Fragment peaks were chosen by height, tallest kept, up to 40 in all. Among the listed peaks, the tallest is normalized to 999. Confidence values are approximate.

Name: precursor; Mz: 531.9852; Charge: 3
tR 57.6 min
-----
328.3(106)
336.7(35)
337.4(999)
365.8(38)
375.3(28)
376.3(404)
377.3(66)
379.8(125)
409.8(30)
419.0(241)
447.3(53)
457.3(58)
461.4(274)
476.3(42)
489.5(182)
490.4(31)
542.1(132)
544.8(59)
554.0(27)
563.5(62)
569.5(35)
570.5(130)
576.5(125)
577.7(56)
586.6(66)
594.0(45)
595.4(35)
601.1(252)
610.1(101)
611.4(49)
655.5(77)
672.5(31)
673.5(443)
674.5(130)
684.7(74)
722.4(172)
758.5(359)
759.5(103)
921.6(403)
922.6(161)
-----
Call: [+229.1629]-GGLPGFYPSIK[+229.1629]
Est. probability: 99%
Mods: a TMT 6/10/11-plex tag on the N-terminus and a TMT 6/10/11-plex tag on K11
Elemental formula: C71[13C]8H122N14[15N]2O18
Monoisotopic mass: 1592.9332 Da
Precursor mass error: +0.4 ppm
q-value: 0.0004
Precursor neutral mass: 1592.934 Da
Stretches of unproven order: G1-L3, P4-G5
Peaks accounted for:
376.3 y1
489.5 y2
576.5 y3
673.5 y4
337.4 y4^2
419.0 y5^2
569.5 y8^2
457.3 b3
611.4 b5
758.5 b6
379.8 b6^2
921.6 b7
461.4 b7^2
610.1 b10^2
655.5 y4-H2O
601.1 b10-H2O^2
377.3 y1+i
490.4 y2+i
674.5 y4+i
759.5 b6+i
922.6 b7+i

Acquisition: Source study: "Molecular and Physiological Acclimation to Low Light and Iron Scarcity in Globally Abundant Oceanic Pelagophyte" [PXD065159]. The material is from Pelagomonas calceolata. The sample: strain: CCMP1756; material: cells; medium: Aquil synthetic seawater; mixed conditions: iron replete, deplete and resupply at high and low light, day and night, plus pooled reference; fraction: 9. Proteolytic enzyme: trypsin. The measurements used LTQ Orbitrap Velos as the mass spectrometer and CID for fragmentation. MS2 resolution: low (0.5 m/z tolerance).